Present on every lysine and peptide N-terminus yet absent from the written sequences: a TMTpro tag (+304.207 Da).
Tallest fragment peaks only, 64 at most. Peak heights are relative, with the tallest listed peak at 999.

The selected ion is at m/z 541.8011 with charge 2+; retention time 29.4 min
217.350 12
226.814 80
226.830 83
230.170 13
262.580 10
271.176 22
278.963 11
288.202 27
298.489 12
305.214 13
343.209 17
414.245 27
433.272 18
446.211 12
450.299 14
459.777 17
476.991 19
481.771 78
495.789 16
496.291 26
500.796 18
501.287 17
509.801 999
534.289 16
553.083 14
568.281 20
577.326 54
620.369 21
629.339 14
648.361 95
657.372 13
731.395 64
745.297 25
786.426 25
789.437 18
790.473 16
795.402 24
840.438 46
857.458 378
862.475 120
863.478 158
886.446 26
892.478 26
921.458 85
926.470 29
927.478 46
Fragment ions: 288.202 -> y2 | 433.272 -> b2 | 577.326 -> b4 | 648.361 -> b5 | 795.402 -> b6 | 271.176 -> y2-NH3 | 731.395 -> b6-CH4SO | 620.369 -> a5 | 509.801 -> parent-CH4SO 2+ | 305.214 -> tag ion
Leading candidate: GASGAM[Oxidation]IR (confidence 90%)
Error: +0.2 ppm
Intensity explained: 46%
Bonds covered: 4 of 7
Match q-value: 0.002
Protein match: Probable cytosol aminopeptidase (pepA, Q6MH10)
Position in protein: 483-490
Species: Bdellovibrio bacteriovorus
Residues whose order the peaks leave open: G1-A2, S3-G4, I7-R8

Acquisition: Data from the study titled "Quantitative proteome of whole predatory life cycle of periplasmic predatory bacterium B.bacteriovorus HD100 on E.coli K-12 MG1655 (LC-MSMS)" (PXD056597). The biological source of the sample is Bdellovibrio bacteriovorus HD100. Experimental condition: strain: HD100 and K-12 MG1655; material: cell pellet; genotype: wild type; medium: Ca/HEPES buffer. Digest: trypsin. The instrument used was Orbitrap Fusion Lumos.